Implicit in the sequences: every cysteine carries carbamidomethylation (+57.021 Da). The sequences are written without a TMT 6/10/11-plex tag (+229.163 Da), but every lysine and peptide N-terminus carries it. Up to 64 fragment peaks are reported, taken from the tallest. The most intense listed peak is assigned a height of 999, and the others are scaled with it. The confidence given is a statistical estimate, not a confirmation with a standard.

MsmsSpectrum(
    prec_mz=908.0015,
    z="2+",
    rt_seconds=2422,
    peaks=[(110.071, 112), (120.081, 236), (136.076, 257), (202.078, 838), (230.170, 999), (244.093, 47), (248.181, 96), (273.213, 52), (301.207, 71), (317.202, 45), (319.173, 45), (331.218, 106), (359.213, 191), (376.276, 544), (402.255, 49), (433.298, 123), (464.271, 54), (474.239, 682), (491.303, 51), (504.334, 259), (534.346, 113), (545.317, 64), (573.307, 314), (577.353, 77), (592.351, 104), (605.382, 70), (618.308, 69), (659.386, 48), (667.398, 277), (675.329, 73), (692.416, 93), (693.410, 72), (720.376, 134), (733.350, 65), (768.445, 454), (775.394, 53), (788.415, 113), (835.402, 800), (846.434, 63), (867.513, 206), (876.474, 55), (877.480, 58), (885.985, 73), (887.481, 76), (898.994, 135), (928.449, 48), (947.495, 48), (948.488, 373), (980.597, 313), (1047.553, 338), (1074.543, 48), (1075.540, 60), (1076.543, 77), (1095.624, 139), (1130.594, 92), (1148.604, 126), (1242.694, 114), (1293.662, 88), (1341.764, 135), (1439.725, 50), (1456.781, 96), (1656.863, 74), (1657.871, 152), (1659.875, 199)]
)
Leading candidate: EDVFDLVTYQK (0.99)
Modifications: only the fixed ones
Chemical formula: C78[13C]8H133N15[15N]2O25
Monoisotopic mass: 1813.9868 Da
Explained intensity: 68%
Backbone bonds with an ion: 10 of 10
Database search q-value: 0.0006
Measured neutral mass: 1813.988 Da
Order not shown by the fragments: none
Ion assignments: 230.170 -> whole tag, 835.402 -> b5, 474.239 -> b2, 376.276 -> y1, 768.445 -> y4, 948.488 -> b6, 1047.553 -> b7, 573.307 -> b3, 980.597 -> y6, 667.398 -> y3, 504.334 -> y2, 136.076 -> Y immonium, 120.081 -> F immonium, 867.513 -> y5, 359.213 -> b1, 1095.624 -> y7, 1341.764 -> y9, 898.994 -> parent-H2O^2, 720.376 -> b4, 1148.604 -> b8, 1242.694 -> y8, 331.218 -> a1, 1456.781 -> y10, 1130.594 -> b8-H2O, 1293.662 -> b9-H2O, 545.317 -> a3, 1439.725 -> b10

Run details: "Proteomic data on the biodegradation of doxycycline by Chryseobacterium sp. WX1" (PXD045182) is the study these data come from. The biological source of the sample is Chryseobacterium sp. P567. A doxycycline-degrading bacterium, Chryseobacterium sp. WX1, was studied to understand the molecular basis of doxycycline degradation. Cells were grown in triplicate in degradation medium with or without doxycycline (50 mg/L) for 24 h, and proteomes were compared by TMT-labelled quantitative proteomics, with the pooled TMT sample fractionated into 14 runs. Sample details: strain: WX1; material: cells; time: 24 h; medium: doxycycline degradation medium. Digestion of the proteins employed trypsin. Fragmentation was carried out by HCD, with Orbitrap Exploris 480 as the instrument.